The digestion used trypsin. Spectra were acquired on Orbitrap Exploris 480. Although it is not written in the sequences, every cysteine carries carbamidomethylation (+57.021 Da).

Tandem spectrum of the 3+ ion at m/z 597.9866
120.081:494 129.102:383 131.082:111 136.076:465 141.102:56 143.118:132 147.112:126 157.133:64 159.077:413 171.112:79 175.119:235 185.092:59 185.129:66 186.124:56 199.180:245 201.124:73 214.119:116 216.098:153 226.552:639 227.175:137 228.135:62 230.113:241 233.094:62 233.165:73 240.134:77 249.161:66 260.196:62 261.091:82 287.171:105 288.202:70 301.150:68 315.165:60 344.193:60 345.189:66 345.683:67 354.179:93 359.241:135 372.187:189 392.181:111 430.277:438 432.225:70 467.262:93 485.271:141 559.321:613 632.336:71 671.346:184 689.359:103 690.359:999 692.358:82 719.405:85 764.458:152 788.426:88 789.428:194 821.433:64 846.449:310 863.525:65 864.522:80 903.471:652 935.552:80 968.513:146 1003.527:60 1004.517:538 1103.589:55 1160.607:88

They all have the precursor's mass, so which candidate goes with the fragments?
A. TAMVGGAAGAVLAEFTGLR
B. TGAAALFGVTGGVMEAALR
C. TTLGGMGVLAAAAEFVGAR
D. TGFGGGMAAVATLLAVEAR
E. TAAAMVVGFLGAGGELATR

B

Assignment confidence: firm
Matched peaks:
mz,ion
690.359,y6
903.471,y9
559.321,y5
1004.517,y10
120.081,immonium F
430.277,y4
159.077,b2
846.449,y8
230.113,b3
175.119,y1
789.428,y7
372.187,b5
671.346,b8-H2O
216.098,int(TGG)
485.271,b6
359.241,y3
214.119,int(AAA)
131.082,a2
689.359,b8
467.262,b6-H2O
354.179,b5-H2O
1160.607,y12
788.426,b9
261.091,int(ME)
201.124,int(VT)
632.336,b7
288.202,y2
301.150,b4
345.683,y6++
185.129,int(AL)
157.133,int(AL-CO)
233.094,int(ME-CO)
344.193,a5
1003.527,b12
315.165,int(GVTG)
1103.589,y11